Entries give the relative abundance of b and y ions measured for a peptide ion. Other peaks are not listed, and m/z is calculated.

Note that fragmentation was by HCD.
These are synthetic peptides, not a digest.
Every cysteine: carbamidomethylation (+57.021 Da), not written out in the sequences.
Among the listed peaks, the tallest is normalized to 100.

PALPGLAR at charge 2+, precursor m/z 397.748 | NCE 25
169.097 54 b2
175.119 2 y1
246.156 1 y2
257.161 7 y5²⁺
282.181 21 b3
313.703 5 y6²⁺
359.240 1 y3
379.234 1 b4
416.262 4 y4
436.255 1 b5
513.314 100 y5
549.340 1 b6
626.398 22 y6
697.436 18 y7

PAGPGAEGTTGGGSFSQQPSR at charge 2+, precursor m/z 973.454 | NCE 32
169.097 11 b2
175.119 13 y1
226.119 29 b3
359.204 83 y3
380.193 10 b5
451.230 36 b6
487.262 21 y4
580.273 31 b7
615.321 8 y5
702.353 29 y6
738.342 5 b9
839.389 10 b10
849.421 10 y7
860.898 100 y18²⁺
889.409 86 y19²⁺
924.927 10 y20²⁺
936.453 12 y8
993.475 16 y9
1050.496 24 y10
1107.518 65 y11
1208.565 56 y12
1309.613 31 y13
1366.635 99 y14
1495.677 58 y15
1566.714 9 y16
1587.703 7 b18
1623.736 18 y17
1777.810 11 y19

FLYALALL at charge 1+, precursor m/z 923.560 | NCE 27
245.186 30 y2
261.160 26 b2
424.223 37 b3
495.260 50 b4
608.344 24 b5
679.381 100 b6

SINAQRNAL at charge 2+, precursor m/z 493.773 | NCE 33
132.102 4 y1
201.123 17 b2
203.139 2 y2
315.166 6 b3
336.693 1 y6²⁺
386.203 1 b4
392.707 1 b7²⁺
393.714 1 y7²⁺
428.225 1 b8²⁺
473.283 7 y4
601.342 18 y5
670.363 2 b6
672.379 27 y6
784.406 4 b7
786.422 100 y7
855.443 3 b8
899.506 1 y8

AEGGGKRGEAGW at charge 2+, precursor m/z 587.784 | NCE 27
201.087 21 b2
205.097 10 y1
258.108 3 b3
262.119 10 y2
315.130 1 b4
333.156 5 y3
357.188 2 b8²⁺
372.151 1 b5
421.709 5 b9²⁺
430.722 2 y8²⁺
457.228 12 b10²⁺
459.233 6 y9²⁺
485.739 17 b11²⁺
487.744 100 y10²⁺
500.246 1 b6
552.265 27 y11²⁺
656.347 4 b7
675.321 5 y6
713.369 8 b8
803.416 2 y7
842.411 10 b9
860.437 4 y8
913.449 7 b10
917.459 4 y9
970.470 8 b11
974.480 36 y10
1103.523 1 y11

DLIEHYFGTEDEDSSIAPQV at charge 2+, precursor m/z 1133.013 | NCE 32
229.118 9 b2
246.145 11 y2
342.202 1 b3
343.198 100 y3
414.235 19 y4
608.304 6 b5
771.367 9 b6
782.826 1 b13²⁺
918.436 7 b7
975.457 2 b8
1076.505 1 b9
1205.547 2 b10
1320.574 2 b11

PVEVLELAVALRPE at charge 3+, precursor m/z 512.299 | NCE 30
148.060 40 y1
197.128 6 b2
245.113 13 y2
293.171 3 y5²⁺
326.171 13 b3
342.706 7 y6²⁺
401.214 12 y3
425.239 98 b4
514.298 46 y4
538.324 12 b5
585.336 100 y5
667.366 55 b6
684.404 56 y6
755.441 20 y7
780.450 25 b7
851.487 16 b8
868.525 3 y8

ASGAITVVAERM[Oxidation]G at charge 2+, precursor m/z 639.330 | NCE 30
159.076 7 b2
216.098 18 b3
223.075 3 y2
287.135 68 b4
379.176 7 y3
389.200 1 y7²⁺
400.219 17 b5
501.267 9 b6
508.218 12 y4
579.255 37 y5
600.335 5 b7
678.324 69 y6
699.404 1 b8
770.441 1 b9
777.392 38 y7
878.440 100 y8
991.524 26 y9
1055.584 4 b11
1062.561 3 y10
1119.583 4 y11

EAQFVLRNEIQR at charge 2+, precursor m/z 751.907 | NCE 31
175.119 84 y1
201.087 8 b2
303.178 10 y2
329.146 33 b3
408.228 3 y6²⁺
416.262 50 y3
464.770 4 y7²⁺
476.214 14 b4
514.304 5 y8²⁺
544.280 6 b9²⁺
545.304 12 y4
575.282 11 b5
587.838 12 y9²⁺
651.867 9 y10²⁺
659.347 30 y5
687.386 100 y11²⁺
688.366 4 b6
815.448 4 y6
844.468 13 b7
928.532 3 y7
958.510 6 b8
1087.553 43 b9
1200.637 24 b10
1328.696 41 b11

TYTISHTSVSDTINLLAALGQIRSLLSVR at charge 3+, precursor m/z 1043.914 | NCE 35
175.119 56 y1
265.118 37 b2
366.166 30 b3
566.282 11 b5
703.341 17 b6
804.389 20 b7
817.407 14 b15²⁺
969.597 44 y18²⁺
1070.626 58 y20²⁺
1120.160 26 y21²⁺
1163.676 65 y22²⁺
1214.200 100 y23²⁺
1282.730 35 y24²⁺
1326.246 32 y25²⁺